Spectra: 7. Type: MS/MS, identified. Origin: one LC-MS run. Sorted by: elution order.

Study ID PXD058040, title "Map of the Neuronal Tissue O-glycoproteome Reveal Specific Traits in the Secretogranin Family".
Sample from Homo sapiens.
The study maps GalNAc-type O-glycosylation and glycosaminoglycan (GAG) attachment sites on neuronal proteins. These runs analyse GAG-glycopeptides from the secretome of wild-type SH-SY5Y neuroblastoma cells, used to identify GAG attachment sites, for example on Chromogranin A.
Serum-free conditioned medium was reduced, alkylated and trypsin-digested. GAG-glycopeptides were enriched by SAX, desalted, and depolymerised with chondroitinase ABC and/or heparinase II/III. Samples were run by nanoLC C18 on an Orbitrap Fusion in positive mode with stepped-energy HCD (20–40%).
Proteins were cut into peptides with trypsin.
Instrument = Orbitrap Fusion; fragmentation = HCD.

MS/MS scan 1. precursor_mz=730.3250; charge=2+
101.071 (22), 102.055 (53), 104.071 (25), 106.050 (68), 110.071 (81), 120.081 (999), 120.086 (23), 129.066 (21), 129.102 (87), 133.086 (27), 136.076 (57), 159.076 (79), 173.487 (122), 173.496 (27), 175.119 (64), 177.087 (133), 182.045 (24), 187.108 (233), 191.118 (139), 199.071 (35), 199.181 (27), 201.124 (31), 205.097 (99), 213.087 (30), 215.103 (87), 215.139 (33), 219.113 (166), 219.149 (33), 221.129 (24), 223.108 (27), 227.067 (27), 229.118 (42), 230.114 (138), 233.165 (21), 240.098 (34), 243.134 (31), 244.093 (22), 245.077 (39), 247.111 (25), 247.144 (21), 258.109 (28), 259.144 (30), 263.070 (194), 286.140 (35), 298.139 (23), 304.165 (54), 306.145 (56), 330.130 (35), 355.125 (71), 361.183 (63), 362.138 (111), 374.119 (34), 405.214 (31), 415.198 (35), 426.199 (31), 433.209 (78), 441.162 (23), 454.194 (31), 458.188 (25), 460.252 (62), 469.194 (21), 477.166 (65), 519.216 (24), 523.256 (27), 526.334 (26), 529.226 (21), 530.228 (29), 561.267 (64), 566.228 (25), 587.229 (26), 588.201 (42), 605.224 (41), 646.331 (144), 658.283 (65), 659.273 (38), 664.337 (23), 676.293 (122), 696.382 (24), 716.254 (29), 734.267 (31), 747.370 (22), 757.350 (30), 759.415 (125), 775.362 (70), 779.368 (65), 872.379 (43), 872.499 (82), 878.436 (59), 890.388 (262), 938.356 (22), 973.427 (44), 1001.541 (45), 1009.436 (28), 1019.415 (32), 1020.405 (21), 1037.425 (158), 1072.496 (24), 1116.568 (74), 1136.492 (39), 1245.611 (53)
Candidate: FGVEQDVDM[Oxidation]VFAS (0.99)
Modifications: oxidation on M9; Precursor error: +1.2 ppm; Explained intensity: 47%; Cleavages seen: 11 of 12; Termini: one end was not made by the enzyme
Peaks accounted for: 101.071 is Imm-Q; 102.055 is Imm-E; 106.050 is y1; 120.081 is Imm-F; 159.076 is y2-H2O; 177.087 is y2; 205.097 is b2; 286.140 is int. GVE; 304.165 is b3; 306.145 is y3-H2O; 330.130 is int. DVD; 362.138 is int. VDM[Oxidation]; 405.214 is y4-H2O; 415.198 is b4-H2O; 433.209 is b4; 458.188 is int. QDVD; 477.166 is int. DVDM[Oxidation]; 561.267 is b5; 658.283 is b6-H2O; 659.273 is b6-NH3; 676.293 is b6; 747.370 is a7; 757.350 is b7-H2O; 775.362 is b7; 872.379 is b8-H2O; 890.388 is b8; 973.427 is b9-CH4SO; 1009.436 is y9-H2O; 1019.415 is b9-H2O; 1020.405 is b9-NH3; 1037.425 is b9; 1072.496 is b10-CH4SO; 1136.492 is b10

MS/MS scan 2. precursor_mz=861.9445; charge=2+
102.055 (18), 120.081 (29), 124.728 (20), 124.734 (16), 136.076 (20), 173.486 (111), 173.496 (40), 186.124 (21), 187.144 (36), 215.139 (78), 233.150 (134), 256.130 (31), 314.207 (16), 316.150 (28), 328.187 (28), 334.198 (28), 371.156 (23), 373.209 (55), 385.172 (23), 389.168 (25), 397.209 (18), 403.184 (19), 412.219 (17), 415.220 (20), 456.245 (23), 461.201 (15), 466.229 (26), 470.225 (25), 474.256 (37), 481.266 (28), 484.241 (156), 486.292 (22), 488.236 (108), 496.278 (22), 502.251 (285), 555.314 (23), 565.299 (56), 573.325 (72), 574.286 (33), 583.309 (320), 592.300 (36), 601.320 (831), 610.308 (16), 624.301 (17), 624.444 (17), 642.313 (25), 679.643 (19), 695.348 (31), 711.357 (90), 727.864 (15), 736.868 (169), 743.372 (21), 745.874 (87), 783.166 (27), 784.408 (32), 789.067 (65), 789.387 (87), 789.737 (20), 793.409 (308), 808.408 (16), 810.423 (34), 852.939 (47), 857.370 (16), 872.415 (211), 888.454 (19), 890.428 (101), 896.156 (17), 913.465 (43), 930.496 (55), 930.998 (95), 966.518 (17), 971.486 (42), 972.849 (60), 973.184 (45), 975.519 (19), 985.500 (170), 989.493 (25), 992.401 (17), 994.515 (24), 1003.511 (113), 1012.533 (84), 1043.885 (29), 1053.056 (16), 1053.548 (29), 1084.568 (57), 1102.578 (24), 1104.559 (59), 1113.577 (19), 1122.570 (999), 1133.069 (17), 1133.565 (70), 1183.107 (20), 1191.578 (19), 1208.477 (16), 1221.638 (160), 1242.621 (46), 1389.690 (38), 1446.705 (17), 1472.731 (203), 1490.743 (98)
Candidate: LDSSVVPNTVTEFTIT (0.99)
Modifications: none; Precursor error: +1.2 ppm; Explained intensity: 58%; Cleavages seen: 10 of 15; Termini: one end was not made by the enzyme
Peaks accounted for: 102.055 is y1-H2O; 120.081 is Imm-F; 215.139 is y2-H2O; 233.150 is y2; 316.150 is b3; 334.198 is y3; 373.209 is int. SSVV; 385.172 is b4-H2O; 389.168 is int. DSSV; 403.184 is b4; 412.219 is int. VPNT; 474.256 is a5; 481.266 is y4; 484.241 is b5-H2O; 502.251 is b5; 573.325 is a6; 583.309 is b6-H2O; 592.300 is y5-H2O; 601.320 is b6; 610.308 is y5; 642.313 is int. PNTVTE; 711.357 is y6; 810.423 is y7; 852.939 is precursor-H2O^2+; 913.465 is b9; 994.515 is b10-H2O; 1012.533 is b10; 1104.559 is y10-H2O; 1113.577 is b11; 1122.570 is y10; 1221.638 is y11; 1242.621 is b12; 1389.690 is b13; 1472.731 is b14-H2O; 1490.743 is b14

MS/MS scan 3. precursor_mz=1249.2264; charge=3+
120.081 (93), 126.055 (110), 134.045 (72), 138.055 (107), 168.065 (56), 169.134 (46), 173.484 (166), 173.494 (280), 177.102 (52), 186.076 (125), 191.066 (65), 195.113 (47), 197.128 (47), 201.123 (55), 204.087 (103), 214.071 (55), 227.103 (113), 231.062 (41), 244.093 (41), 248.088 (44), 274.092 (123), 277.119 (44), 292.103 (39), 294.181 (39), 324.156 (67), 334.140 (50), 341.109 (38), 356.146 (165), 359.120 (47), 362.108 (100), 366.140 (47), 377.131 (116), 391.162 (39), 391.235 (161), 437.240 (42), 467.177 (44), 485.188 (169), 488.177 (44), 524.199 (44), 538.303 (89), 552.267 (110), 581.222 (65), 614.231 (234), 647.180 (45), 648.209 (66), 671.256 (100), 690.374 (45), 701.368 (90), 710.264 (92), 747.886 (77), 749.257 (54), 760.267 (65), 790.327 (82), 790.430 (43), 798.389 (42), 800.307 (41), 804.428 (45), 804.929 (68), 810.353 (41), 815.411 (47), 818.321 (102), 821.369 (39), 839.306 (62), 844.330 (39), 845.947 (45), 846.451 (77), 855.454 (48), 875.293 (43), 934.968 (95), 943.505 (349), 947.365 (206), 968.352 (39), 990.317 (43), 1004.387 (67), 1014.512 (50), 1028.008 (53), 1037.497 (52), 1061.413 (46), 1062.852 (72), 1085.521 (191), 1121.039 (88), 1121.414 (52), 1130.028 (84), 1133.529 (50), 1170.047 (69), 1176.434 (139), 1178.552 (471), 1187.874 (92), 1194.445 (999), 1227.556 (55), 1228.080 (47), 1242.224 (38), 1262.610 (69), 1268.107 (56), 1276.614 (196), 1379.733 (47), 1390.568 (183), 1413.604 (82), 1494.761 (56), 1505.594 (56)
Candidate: PPPVFYNKPPEIDITC[Carbamidomethyl]WDADPVPEEEEGFEGGD (0.99)
Modifications: carbamidomethylation on C16; Precursor error: +3.2 ppm; Explained intensity: 65%; Cleavages seen: 24 of 32; Termini: one end was not made by the enzyme
Peaks accounted for: 120.081 is Imm-F; 134.045 is y1; 169.134 is int. PV-CO; 177.102 is b2-H2O; 191.066 is y2; 195.113 is b2; 197.128 is int. PV; 227.103 is int. PE; 244.093 is int. EGG; 248.088 is y3; 277.119 is int. FE; 294.181 is int. PPV; 324.156 is int. PPE; 334.140 is int. EGF; 356.146 is int. PEE; 359.120 is y4-H2O; 377.131 is y4; 391.162 is int. GFEG; 391.235 is b4; 437.240 is int. PPEI; 485.188 is int. PEEE; 488.177 is int. WDAD; 524.199 is y5; 538.303 is b5; 552.267 is int. PPEID; 581.222 is y6; 614.231 is int. PEEEE; 671.256 is int. PEEEEG; 690.374 is b12^2+; 701.368 is b6; 710.264 is y7; 747.886 is b13^2+; 798.389 is b7-NH3; 804.428 is b14^2+; 804.929 is b14^2+ M+1; 815.411 is b7; 839.306 is y8; 845.947 is b15-H2O^2+; 846.451 is b15-H2O^2+ M+1; 934.968 is b16^2+; 943.505 is b8; 968.352 is y9; 1028.008 is b17^2+; 1085.521 is b18^2+; 1121.039 is b19^2+; 1170.047 is b20-NH3^2+; 1176.434 is y11-H2O; 1178.552 is b20^2+; 1194.445 is y11; 1268.107 is b22-NH3^2+; 1276.614 is b22^2+; 1379.733 is b12; 1390.568 is y13; 1494.761 is b13; 1505.594 is y14

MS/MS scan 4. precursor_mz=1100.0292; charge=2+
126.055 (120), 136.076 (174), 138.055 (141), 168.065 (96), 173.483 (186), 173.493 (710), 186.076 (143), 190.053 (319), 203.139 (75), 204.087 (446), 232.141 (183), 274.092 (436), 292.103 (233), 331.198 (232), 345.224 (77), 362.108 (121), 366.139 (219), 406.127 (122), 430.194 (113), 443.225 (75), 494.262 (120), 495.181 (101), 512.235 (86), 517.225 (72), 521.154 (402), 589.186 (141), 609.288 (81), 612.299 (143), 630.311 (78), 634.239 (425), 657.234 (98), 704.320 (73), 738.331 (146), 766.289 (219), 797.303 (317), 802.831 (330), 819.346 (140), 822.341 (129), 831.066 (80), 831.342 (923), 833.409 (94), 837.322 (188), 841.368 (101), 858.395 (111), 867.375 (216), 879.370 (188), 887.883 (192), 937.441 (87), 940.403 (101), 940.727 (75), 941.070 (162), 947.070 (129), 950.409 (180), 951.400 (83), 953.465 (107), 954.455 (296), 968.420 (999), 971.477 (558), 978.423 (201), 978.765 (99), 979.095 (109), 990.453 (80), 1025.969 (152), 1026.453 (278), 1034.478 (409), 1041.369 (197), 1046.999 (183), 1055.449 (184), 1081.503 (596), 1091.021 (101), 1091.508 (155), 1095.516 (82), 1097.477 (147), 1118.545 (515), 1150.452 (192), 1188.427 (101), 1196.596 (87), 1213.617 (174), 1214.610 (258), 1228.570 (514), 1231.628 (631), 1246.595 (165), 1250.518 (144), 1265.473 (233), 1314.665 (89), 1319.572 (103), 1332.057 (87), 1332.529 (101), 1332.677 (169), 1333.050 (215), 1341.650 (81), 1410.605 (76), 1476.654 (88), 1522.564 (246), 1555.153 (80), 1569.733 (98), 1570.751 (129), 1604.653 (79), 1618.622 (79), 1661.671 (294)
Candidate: SVNESLNNLFITEEDYQAL (0.99)
Modifications: none; Precursor error: +2.7 ppm; Explained intensity: 36%; Cleavages seen: 13 of 18; Termini: one end was not made by the enzyme
Peaks accounted for: 136.076 is Imm-Y; 203.139 is y2; 331.198 is y3; 430.194 is b4; 494.262 is y4; 517.225 is b5; 609.288 is y5; 612.299 is b6-H2O; 630.311 is b6; 738.331 is y6; 841.368 is b8-NH3; 858.395 is b8; 867.375 is y7; 950.409 is y8-H2O; 951.400 is y8-NH3; 953.465 is b9-H2O; 954.455 is b9-NH3; 968.420 is y8; 971.477 is b9; 1081.503 is y9; 1091.021 is precursor-H2O^2+; 1091.508 is precursor-NH3^2+; 1118.545 is b10; 1213.617 is b11-H2O; 1214.610 is b11-NH3; 1228.570 is y10; 1231.628 is b11; 1314.665 is b12-H2O; 1332.677 is b12; 1341.650 is y11; 1569.733 is y13

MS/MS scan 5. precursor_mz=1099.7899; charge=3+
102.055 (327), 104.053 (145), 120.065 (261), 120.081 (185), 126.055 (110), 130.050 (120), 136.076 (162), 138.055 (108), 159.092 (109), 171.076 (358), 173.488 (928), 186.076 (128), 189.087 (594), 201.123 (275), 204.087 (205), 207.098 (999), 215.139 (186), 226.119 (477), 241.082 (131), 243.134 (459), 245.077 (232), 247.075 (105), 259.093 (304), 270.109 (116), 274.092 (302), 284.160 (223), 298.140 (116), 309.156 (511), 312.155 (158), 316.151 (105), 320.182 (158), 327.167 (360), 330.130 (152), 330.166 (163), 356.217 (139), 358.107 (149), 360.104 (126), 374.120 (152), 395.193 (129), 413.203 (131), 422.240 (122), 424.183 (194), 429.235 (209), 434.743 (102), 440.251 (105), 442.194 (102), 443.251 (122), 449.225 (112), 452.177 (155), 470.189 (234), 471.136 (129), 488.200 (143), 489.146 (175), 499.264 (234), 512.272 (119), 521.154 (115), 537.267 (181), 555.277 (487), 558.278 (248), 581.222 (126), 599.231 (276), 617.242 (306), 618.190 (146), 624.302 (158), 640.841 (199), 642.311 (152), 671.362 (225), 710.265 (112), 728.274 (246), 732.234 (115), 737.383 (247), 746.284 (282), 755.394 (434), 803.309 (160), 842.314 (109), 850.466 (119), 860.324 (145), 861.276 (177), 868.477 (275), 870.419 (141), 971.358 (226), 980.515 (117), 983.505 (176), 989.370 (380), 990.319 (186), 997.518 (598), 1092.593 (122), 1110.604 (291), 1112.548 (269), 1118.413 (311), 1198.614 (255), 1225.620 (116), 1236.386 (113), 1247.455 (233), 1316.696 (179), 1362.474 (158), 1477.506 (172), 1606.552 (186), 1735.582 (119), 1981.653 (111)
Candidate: EAEGTEEGGEEEDDEEMDPQTIDSLIELST (0.98)
Modifications: none; Precursor error: +2.1 ppm; Explained intensity: 45%; Cleavages seen: 18 of 29; Termini: one end was not made by the enzyme
Peaks accounted for: 102.055 is a1; 104.053 is Imm-M; 120.065 is y1; 189.087 is y2-H2O; 207.098 is y2; 298.140 is int. IDS-H2O; 309.156 is int. PQT-H2O; 312.155 is int. TID-H2O; 316.151 is int. IDS; 320.182 is y3; 327.167 is int. PQT; 330.130 is b3; 330.166 is int. TID; 356.217 is int. LIE; 360.104 is int. EDD; 374.120 is int. EED; 429.235 is int. IDSL; 440.251 is int. PQTI; 442.194 is int. DPQT; 443.251 is int. SLIE; 449.225 is y4; 470.189 is b5-H2O; 488.200 is b5; 489.146 is int. EEDD; 555.277 is int. PQTID; 599.231 is b6-H2O; 617.242 is b6; 642.311 is int. PQTIDS; 728.274 is b7-H2O; 746.284 is b7; 803.309 is b8; 842.314 is b9-H2O; 860.324 is b9; 971.358 is b10-H2O; 989.370 is b10; 1118.413 is b11; 1247.455 is b12; 1316.696 is y12; 1362.474 is b13; 1477.506 is b14; 1606.552 is b15; 1735.582 is b16; 1981.653 is b18

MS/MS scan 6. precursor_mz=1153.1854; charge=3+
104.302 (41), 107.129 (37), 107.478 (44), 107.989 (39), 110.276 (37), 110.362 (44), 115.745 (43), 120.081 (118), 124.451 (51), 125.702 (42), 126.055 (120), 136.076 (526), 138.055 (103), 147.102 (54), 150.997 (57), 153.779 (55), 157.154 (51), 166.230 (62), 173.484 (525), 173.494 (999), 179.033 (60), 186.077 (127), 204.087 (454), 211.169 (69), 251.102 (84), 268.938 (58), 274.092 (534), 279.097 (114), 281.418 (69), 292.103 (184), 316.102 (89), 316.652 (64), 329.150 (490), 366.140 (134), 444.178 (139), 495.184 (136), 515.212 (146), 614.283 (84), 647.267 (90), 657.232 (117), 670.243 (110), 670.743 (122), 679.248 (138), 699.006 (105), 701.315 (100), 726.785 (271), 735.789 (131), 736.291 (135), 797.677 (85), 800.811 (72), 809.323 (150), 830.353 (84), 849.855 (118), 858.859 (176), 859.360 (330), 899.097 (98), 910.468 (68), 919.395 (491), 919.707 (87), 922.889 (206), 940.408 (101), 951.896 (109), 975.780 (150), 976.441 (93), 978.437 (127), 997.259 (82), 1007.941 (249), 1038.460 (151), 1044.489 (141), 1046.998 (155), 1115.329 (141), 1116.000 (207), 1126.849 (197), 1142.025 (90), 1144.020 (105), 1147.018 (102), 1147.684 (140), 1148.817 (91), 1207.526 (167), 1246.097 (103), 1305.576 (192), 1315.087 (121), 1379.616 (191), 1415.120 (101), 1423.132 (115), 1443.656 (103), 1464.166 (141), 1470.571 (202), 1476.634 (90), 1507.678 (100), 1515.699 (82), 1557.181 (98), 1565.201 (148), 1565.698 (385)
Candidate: HDSEQDNSDNNTIFVQGLGENVTIESVADYF (0.90)
Modifications: none; Precursor error: +3.3 ppm; Explained intensity: 38%; Cleavages seen: 13 of 30; Termini: one end was not made by the enzyme
Peaks accounted for: 120.081 is Imm-F; 136.076 is Imm-Y; 329.150 is y2; 444.178 is y3; 515.212 is y4; 614.283 is y5; 670.243 is b12-H2O^2+; 670.743 is b12-H2O^2+ M+1; 679.248 is b12^2+; 701.315 is y6; 726.785 is b13-H2O^2+; 735.789 is b13^2+; 736.291 is b13^2+ M+1; 800.811 is b14-NH3^2+; 809.323 is b14^2+; 830.353 is y7; 849.855 is b15-H2O^2+; 858.859 is b15^2+; 859.360 is b15^2+ M+1; 922.889 is b16^2+; 1007.941 is b18^2+; 1044.489 is y9; 1207.526 is b22^2+; 1305.576 is b24-H2O^2+; 1443.656 is y13; 1470.571 is b13; 1507.678 is b28^2+; 1565.201 is b29^2+; 1565.698 is b29^2+ M+1

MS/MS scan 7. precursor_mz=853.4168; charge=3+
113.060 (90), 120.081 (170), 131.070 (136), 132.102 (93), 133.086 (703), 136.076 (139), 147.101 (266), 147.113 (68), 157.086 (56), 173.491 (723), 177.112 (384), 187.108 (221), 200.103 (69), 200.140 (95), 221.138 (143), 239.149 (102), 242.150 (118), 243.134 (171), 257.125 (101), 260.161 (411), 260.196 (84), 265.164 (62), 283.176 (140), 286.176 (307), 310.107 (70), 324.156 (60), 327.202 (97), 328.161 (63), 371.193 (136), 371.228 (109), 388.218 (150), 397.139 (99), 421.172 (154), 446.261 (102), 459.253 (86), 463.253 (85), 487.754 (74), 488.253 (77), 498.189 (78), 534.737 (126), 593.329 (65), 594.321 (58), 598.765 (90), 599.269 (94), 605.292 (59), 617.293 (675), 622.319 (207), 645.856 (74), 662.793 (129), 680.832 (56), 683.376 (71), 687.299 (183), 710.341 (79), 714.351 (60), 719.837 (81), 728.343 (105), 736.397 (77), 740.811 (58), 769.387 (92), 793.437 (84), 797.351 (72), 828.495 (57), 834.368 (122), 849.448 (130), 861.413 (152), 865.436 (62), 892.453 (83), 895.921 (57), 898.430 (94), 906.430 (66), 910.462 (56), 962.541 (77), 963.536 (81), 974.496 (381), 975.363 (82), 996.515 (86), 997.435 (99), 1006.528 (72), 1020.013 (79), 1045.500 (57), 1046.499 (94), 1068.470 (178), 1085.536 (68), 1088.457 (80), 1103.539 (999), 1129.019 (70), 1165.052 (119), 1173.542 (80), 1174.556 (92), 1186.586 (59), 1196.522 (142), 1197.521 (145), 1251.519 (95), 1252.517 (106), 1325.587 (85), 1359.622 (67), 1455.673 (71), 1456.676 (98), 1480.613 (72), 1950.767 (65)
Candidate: YAGEPVPFIEPPESFEFYAQQL (0.90)
Modifications: none; Precursor error: +9.1 ppm; Explained intensity: 37%; Cleavages seen: 14 of 21; Termini: one end was not made by the enzyme
Peaks accounted for: 120.081 is Imm-F; 132.102 is y1; 136.076 is Imm-Y; 242.150 is y2-H2O; 243.134 is y2-NH3; 260.161 is y2; 324.156 is int. EPP; 328.161 is int. AQQ; 371.193 is y3-NH3; 388.218 is y3; 421.172 is b4; 459.253 is y4; 605.292 is y5-NH3; 617.293 is b6; 622.319 is y5; 683.376 is int. PVPFIE; 687.299 is int. PPESFE; 714.351 is b7; 769.387 is y6; 861.413 is b8; 898.430 is y7; 974.496 is b9; 1045.500 is y8; 1085.536 is b10-H2O; 1103.539 is b10; 1455.673 is y12; 1456.676 is y12 M+1